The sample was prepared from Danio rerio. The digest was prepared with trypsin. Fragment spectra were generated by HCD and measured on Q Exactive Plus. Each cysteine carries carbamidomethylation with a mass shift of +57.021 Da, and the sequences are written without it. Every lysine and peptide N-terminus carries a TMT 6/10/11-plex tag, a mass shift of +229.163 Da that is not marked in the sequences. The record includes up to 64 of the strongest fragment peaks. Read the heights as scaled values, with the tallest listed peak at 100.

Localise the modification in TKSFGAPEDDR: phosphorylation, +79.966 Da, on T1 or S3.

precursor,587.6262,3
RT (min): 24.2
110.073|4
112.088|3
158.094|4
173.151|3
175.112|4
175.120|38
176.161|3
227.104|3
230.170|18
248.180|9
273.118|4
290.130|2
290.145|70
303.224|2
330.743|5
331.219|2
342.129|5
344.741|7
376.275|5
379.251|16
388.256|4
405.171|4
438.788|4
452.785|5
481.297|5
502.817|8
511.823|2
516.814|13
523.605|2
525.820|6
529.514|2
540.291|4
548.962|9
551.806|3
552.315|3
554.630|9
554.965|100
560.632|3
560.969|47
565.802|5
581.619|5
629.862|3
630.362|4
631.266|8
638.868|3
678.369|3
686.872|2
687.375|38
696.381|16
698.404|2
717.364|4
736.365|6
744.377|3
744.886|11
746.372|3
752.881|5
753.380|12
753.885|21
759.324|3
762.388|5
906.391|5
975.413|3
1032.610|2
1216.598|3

Compatible with b(1) at 331.219 and b(2)^2+ at 344.741: S3. Not compatible: T1. Site assignment: S3 (TKS(ph)FGAPEDDR).

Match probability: 0.99
Explained peaks: 175.12 = y(1) +R, 290.15 = y(2) +D, 405.17 = y(3) +D, 631.27 = y(5) +PE, 759.32 = y(7) +GA, 906.39 = y(8) +F, 331.22 = b(1) +T, 344.74 = b(2)^2+ +K, 565.80 = b(6)^2+, 736.37 = b(9)^2+ +PED, 158.09 = y(1)-NH3, 273.12 = y(2)-NH3, 975.41 = y(9)-H3PO4, 379.25 = b(3)-H3PO4^2+, 452.79 = b(4)-H3PO4^2+, 481.30 = b(5)-H3PO4^2+, 516.81 = b(6)-H3PO4^2+, 629.86 = b(8)-H3PO4^2+, 687.38 = b(9)-H3PO4^2+, 744.89 = b(10)-H3PO4^2+, 303.22 = a(1), 554.97 = prec-H3PO4^3+, 581.62 = prec-H2O^3+, 227.10 = internal PE, 342.13 = internal PED, 230.17 = intact tag, 630.36 = b(8)-H3PO4^2+ M+1